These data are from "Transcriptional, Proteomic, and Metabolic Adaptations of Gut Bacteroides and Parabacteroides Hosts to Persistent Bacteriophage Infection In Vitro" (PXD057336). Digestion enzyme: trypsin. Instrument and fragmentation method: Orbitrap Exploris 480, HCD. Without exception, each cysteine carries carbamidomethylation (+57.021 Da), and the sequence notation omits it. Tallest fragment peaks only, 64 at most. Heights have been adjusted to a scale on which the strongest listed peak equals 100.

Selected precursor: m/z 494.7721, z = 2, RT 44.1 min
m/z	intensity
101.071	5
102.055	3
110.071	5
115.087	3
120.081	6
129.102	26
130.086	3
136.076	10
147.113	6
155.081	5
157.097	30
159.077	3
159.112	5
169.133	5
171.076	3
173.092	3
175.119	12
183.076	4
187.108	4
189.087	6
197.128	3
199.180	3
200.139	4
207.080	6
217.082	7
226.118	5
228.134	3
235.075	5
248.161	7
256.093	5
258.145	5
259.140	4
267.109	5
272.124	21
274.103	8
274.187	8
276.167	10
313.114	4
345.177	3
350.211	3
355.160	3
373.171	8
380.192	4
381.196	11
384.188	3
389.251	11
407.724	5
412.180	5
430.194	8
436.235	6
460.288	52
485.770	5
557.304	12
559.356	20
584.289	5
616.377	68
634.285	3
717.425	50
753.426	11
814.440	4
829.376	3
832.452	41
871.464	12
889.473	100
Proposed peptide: VGDTGVAITR [good, 90%]
Modifications: none
Intensity explained: 76%
Backbone bonds with an ion: 9 of 9
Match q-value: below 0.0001
Peak labels: a(2) (129.102), b(2) (157.097), int TG (159.077), y(1) (175.119), int DT-28 (189.087), int DT (217.082), int GVA (228.134), int GDT-18 (256.093), int TGV (258.145), y(2)-17 (259.140), b(3) (272.124), int GDT (274.103), y(2) (276.167), a(4) (345.177), y(7)-18^2 (350.211), b(4)-18 (355.160), b(4) (373.171), y(3) (389.251), y(8)-18^2 (407.724), b(5)-18 (412.180), b(5) (430.194), y(9)-18^2 (436.235), y(4) (460.288), precursor-18^2 (485.770), y(5) (559.356), y(6) (616.377), y(7) (717.425), y(8) (832.452), y(9)-18 (871.464), y(9) (889.473)